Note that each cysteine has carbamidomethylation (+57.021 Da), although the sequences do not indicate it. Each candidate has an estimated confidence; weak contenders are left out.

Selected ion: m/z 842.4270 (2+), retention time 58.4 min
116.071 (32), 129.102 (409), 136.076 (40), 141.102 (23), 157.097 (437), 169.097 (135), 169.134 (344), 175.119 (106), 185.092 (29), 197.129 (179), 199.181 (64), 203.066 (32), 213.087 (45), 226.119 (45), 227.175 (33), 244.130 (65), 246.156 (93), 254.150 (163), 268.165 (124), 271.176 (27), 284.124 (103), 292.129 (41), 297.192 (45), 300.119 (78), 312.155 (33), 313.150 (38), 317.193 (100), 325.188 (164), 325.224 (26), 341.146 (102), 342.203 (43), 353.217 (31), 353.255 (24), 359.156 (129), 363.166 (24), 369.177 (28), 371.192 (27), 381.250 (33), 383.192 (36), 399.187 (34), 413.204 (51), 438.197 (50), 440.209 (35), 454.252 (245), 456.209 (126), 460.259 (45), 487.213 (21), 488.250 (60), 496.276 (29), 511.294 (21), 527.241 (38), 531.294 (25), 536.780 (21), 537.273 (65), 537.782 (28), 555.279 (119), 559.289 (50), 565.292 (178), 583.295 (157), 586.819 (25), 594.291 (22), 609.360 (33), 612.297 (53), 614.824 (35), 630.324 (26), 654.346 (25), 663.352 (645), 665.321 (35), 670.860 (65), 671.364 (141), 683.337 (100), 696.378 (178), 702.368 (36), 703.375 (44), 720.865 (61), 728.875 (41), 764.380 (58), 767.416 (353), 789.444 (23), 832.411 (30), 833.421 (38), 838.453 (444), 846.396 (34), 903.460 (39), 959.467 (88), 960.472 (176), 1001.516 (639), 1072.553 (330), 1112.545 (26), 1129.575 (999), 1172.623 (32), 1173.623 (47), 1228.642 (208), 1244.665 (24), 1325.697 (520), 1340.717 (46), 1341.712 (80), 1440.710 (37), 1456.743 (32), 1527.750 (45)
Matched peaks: 175.12 is y1+, 246.16 is y2+, 317.19 is y3+, 454.25 is y4+, 583.30 is y5+, 696.38 is y6+, 767.42 is y7+, 838.45 is y8+, 1001.52 is y9+, 1072.55 is y10+, 536.78 is y10++, 1129.58 is y11+, 565.29 is y11++, 1228.64 is y12+, 614.82 is y12++, 1325.70 is y13+, 663.35 is y13++, 720.87 is y14++, 1527.75 is y15+, 764.38 is y15++, 157.10 is b2+, 244.13 is b3+, 359.16 is b4+, 456.21 is b5+, 555.28 is b6+, 612.30 is b7+, 683.34 is b8+, 846.40 is b9+, 1112.55 is y11-NH3+, 654.35 is y13-H2O++, 226.12 is b3-H2O+, 341.15 is b4-H2O+, 438.20 is b5-H2O+, 594.29 is b7-H2O+, 665.32 is b8-H2O+, 129.10 is a2+, 833.42 is precursor-H2O++, 169.13 is internal PV-CO, 185.09 is internal DP-CO, 197.13 is internal PV, 203.07 is internal SD, 213.09 is internal DP, 254.15 is internal PVG, 292.13 is internal GAY, 300.12 is internal SDP, 312.16 is internal DPV, 325.19 is internal PVGA, 363.17 is internal GAYA, 369.18 is internal DPVG, 399.19 is internal VSDP, 488.25 is internal PVGAY, 559.29 is internal PVGAYA, 136.08 is immonium Y
Rank 1: GVSDPVGAYAALEHAAR
Confidence: confident, 99%
Not ruled out: none
PTMs: none
Formula: C73H114N22O24
Matched intensity: 79%
Backbone bonds with an ion: 15 of 16
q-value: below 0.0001
Source protein: Oxidase, FAD binding (MXAN_1676, Q1DBP5)
Organism: Myxococcus xanthus
Neutral mass: 1682.839 Da
Likely interfering peptide: ILDPAVIGAEHYGVAR [z=2] - 227.18 is b2+, 342.20 is b3+, 609.36 is b6+, 702.37 is y6+, 959.47 is y9+

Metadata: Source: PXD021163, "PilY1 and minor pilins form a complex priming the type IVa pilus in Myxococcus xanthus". Biological source: Myxococcus xanthus DK 1622. Digestion enzyme: trypsin. Instrument used: Q Exactive.